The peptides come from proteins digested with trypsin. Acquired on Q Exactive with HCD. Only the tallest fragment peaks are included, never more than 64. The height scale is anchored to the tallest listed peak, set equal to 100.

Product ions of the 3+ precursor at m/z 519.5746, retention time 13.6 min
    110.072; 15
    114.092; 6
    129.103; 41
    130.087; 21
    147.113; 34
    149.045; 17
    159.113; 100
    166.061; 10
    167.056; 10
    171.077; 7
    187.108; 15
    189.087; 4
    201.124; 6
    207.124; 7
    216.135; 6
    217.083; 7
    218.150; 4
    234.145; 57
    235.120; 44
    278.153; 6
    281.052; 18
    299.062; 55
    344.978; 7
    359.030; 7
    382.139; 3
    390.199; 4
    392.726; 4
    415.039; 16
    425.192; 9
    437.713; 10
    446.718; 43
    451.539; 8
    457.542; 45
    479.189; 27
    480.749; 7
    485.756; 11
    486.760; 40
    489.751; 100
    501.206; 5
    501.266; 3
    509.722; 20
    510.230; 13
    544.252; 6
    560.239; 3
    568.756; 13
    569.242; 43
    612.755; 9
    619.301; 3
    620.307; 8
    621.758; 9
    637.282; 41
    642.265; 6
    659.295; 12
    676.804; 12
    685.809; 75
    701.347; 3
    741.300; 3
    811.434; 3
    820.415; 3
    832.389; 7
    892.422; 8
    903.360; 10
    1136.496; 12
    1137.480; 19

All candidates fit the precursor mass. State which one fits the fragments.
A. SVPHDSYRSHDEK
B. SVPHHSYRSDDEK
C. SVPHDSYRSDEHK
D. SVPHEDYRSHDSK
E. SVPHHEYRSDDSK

Final answer: D, SVPHEDYRSHDSK. Count of matched b and y ions: 6 for A, 6 for B, 6 for C, 9 for D and 7 for E.

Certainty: 99%
Assigned peaks:
Imm-H	110.072
y1-H2O	129.103
y1-NH3	130.087
y1	147.113
a2	159.113
b2	187.108
y2-H2O	216.135
y2	234.145
int. HED	382.139
y10³⁺	425.192
y7-H2O²⁺	437.713
y7²⁺	446.718
y11³⁺	457.542
int. PHED	479.189
y9-NH3²⁺	560.239
y9²⁺	568.756
y10²⁺	637.282
y11-H2O²⁺	676.804
y11²⁺	685.809
y7	892.422
y9	1136.496